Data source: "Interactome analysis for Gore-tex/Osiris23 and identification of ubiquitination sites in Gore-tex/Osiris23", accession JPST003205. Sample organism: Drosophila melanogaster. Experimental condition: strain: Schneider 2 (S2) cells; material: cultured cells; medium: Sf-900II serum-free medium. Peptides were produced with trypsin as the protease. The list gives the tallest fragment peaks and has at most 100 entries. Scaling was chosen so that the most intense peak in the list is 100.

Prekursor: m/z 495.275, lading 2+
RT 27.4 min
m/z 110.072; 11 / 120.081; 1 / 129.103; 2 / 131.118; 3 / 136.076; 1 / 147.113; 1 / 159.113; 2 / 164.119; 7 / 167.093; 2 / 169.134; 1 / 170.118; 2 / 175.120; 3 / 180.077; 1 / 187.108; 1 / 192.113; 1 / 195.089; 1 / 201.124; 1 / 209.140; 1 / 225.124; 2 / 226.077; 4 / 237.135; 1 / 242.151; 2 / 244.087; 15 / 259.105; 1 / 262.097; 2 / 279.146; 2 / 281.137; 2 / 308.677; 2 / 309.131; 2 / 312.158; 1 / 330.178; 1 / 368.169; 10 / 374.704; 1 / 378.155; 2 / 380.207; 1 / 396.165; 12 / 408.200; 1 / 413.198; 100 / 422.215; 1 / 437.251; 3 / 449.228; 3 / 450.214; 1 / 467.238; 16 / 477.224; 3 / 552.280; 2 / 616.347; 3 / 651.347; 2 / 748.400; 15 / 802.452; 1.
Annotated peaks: 175.120: y1, 437.251: y3, 552.280: y4, 651.347: y5, 748.400: y6, 374.704: y6(2+), 242.151: b2, 225.124: b2-NH3, 136.076: immonium Y
ID: IQPVDYVR (good)
PTMs: none
Formula: C45H72N12O13
Share of listed intensity explained: 12%
Backbone bonds with an ion: 5 of 7
Organism: Drosophila melanogaster